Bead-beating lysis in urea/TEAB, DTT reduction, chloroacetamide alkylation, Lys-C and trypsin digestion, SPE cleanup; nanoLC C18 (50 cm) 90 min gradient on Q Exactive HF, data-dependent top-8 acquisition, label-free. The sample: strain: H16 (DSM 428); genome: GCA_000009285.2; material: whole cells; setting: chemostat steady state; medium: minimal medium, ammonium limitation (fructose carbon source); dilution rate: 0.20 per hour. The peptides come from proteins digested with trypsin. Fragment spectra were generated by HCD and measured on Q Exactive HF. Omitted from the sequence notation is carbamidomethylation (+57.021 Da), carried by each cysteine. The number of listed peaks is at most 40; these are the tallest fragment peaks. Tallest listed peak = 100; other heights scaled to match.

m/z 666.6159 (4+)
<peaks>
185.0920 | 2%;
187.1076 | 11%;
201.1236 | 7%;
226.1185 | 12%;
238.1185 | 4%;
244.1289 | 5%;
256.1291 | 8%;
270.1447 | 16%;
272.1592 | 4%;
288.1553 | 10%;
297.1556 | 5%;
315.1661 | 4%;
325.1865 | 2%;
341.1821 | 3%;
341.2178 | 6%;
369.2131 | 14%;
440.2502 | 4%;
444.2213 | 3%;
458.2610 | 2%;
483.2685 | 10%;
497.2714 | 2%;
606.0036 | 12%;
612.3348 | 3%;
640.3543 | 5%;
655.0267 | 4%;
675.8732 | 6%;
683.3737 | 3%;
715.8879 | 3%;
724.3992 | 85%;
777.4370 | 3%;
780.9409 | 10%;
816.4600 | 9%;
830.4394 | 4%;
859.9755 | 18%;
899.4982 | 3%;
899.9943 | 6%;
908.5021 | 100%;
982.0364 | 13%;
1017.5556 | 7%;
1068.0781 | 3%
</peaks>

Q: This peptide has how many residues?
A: Number of residues: 26.

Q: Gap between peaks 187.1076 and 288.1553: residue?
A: Delta = 101.0477; match: threonine (T) (residue mass 101.0477).

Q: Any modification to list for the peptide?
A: No.

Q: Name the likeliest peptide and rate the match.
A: SVTVAATAFPSALPAAQFRPHGLTPR, probability 0.99

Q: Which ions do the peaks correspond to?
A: int. PS at 185.0920, b2 at 187.1076, int. VT at 201.1236, int. AAT-H2O at 226.1185, int. PSA-H2O at 238.1185, int. AAT at 244.1289, int. PSA at 256.1291, b3-H2O at 270.1447, int. TVA at 272.1592, b3 at 288.1553, int. AATA at 315.1661, b4-H2O at 369.2131, b5-H2O at 440.2502, b5 at 458.2610, y13^3 at 483.2685, y17^3 at 606.0036, b7-H2O at 612.3348, y11^2 at 640.3543, y18^3 at 655.0267, y12^2 at 675.8732, b8-H2O at 683.3737, y13-NH3^2 at 715.8879, y13^2 at 724.3992, y7 at 777.4370, y14^2 at 780.9409, y15^2 at 816.4600, y16^2 at 859.9755, y17-H2O^2 at 899.4982, y17-NH3^2 at 899.9943, y17^2 at 908.5021, y18^2 at 982.0364, y19^2 at 1017.5556, y20^2 at 1068.0781

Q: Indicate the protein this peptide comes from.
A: Beta protein (H16_A0011, Q0KFQ8), residues 248 to 273.

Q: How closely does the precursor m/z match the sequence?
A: Computed m/z 666.6159, giving +0.1 ppm error.

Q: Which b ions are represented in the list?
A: b2, b3 and b5.

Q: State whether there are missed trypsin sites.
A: No site was missed.